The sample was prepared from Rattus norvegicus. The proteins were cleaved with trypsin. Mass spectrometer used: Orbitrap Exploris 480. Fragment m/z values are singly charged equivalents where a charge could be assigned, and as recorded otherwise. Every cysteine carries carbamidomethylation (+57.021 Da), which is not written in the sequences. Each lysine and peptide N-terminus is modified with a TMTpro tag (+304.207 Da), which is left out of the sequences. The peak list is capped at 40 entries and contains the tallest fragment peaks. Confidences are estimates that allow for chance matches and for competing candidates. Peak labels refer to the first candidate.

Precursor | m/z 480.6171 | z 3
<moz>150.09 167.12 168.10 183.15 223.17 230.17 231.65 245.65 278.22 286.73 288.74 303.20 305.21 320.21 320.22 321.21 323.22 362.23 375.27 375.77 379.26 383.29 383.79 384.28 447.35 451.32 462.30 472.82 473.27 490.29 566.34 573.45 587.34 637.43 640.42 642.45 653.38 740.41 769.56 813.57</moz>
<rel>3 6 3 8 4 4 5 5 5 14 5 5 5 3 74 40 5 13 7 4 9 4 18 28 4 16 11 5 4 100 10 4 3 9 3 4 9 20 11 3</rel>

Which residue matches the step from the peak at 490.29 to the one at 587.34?
The step is 97.05; proline (P) has residue mass 97.05 and matches it.

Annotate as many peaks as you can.
451.32 = y1; 566.34 = y2; 653.38 = y3; 740.41 = y4; 362.23 = b1; 490.29 = b2; 587.34 = b3; 473.27 = b2-NH3; 462.30 = a2; 305.21 = tag ion

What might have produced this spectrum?
* GQPLSSDK	0.99

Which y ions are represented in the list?
y1, y2, y3 and y4.

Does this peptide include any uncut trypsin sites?
No, none.

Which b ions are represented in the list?
b1, b2 and b3.

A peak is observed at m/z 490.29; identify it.
Identity of m/z 490.29: b2 - the first 2 residues (GQ), charge 1+.